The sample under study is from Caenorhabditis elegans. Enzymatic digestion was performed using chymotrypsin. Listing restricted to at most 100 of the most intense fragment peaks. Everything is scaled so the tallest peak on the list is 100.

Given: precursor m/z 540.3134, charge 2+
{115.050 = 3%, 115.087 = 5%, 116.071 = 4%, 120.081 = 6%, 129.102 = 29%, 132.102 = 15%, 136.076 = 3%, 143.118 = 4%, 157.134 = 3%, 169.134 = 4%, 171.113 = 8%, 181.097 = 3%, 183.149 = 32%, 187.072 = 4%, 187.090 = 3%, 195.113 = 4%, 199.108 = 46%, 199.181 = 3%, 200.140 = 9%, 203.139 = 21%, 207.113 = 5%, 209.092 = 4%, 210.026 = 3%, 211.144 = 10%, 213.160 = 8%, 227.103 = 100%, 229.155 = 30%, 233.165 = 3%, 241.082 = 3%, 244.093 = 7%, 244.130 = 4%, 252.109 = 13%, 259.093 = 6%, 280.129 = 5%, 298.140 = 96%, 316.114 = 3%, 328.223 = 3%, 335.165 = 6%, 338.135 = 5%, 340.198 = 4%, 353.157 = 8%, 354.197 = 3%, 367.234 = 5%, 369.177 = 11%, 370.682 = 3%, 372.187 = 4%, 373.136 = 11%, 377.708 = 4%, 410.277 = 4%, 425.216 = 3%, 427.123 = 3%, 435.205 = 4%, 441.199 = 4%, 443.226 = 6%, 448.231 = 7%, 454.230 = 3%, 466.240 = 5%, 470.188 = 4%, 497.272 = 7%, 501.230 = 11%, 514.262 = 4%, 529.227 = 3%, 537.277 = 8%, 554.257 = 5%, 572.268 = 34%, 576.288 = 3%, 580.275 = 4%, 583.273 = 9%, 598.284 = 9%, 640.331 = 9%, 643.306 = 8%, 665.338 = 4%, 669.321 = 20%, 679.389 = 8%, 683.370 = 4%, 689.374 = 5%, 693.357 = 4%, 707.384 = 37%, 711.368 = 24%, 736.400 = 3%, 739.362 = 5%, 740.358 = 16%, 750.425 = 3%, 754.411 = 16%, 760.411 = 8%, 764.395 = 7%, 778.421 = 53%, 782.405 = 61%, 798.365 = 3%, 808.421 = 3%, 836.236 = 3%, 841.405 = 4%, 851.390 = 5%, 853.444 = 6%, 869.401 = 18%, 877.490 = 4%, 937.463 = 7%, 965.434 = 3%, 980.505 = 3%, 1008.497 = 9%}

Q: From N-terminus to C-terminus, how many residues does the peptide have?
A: 11 residues long.

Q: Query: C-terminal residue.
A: Residue: leucine or isoleucine (L/I).

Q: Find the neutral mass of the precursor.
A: Evaluating 2 × (m/z − 1.00728) gives 1078.612 Da.

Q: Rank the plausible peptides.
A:
#1 NHTIAGIAVAL: 99%

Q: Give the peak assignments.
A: y1 at 132.102, y2 at 203.139, b2 at 252.109, b3 at 353.157, b7++ at 354.197, b4-H2O at 448.231, b4 at 466.240, b5 at 537.277, b6-H2O at 576.288, a7 at 679.389, b7-H2O at 689.374, b7 at 707.384, a8 at 750.425, b8-H2O at 760.411, b8 at 778.421, b9 at 877.490

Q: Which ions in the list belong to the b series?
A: b2, b3, b4, b5, b7, b8 and b9.

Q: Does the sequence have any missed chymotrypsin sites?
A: Count: 0.

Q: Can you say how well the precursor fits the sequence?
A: Theory gives m/z 540.3140; the error is then -1.2 ppm.

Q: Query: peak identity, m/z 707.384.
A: Ion: b7. m/z: 707.384. Corresponds to the first 7 residues (NHTIAGI), charge 1+.